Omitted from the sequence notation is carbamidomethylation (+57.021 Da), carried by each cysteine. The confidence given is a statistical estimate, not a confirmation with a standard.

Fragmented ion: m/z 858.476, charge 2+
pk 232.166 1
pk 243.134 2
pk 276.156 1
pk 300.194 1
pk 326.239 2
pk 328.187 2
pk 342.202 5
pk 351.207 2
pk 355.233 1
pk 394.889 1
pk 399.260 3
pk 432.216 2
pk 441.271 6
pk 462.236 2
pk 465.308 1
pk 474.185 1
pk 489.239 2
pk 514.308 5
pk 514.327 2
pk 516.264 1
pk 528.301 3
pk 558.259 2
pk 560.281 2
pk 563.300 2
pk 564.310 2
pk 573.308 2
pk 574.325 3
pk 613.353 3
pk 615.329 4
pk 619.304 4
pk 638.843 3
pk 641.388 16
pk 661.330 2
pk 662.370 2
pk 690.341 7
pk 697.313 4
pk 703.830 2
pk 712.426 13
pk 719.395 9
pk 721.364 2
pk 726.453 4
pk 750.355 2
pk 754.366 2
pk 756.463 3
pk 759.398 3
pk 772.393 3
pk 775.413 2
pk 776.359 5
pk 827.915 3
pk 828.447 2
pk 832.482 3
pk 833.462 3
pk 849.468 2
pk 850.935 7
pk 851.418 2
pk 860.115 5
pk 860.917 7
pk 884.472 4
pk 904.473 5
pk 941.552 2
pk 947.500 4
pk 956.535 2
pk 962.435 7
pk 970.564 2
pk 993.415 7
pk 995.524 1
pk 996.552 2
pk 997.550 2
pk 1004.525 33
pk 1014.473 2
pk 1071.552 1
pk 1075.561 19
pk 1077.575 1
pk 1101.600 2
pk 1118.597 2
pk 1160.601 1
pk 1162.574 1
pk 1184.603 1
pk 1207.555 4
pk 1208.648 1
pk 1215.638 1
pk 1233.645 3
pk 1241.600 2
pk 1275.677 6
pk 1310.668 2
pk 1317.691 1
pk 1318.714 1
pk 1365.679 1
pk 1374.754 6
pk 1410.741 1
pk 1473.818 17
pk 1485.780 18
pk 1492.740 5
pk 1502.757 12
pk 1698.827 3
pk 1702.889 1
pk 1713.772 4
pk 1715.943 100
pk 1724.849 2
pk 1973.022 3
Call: IEVVK[Lactyl]AGDLGVDLTSK
Posterior probability: 0.90
Chemical formula: C75H130N18O27; Species: Mus musculus; Order not shown by the fragments: I1-E2, D12-K16
Matched peaks: 243.13: b2 | 328.19: int EVV | 342.20: b3 | 399.26: int VVK[Lactyl] | 441.27: b4 | 528.30: int EVVK[Lactyl] | 563.30: y5 | 641.39: b5 | 662.37: y6 | 712.43: b6 | 719.40: y7 | 832.48: y8 | 849.47: precursor-18^2 | 884.47: b8 | 947.50: y9 | 997.55: b9 | 1004.53: y10 | 1075.56: y11 | 1275.68: y12 | 1374.75: y13 | 1473.82: y14 | 1715.94: precursor

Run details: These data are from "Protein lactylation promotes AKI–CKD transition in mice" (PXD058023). Source species: Mus musculus. Experimental condition: material: kidney. Peptides were generated by digestion with trypsin. Tandem mass spectra were obtained on timsTOF Pro. The peak lists were processed by MaxQuant, which moves fragments of known charge to their 1+ m/z.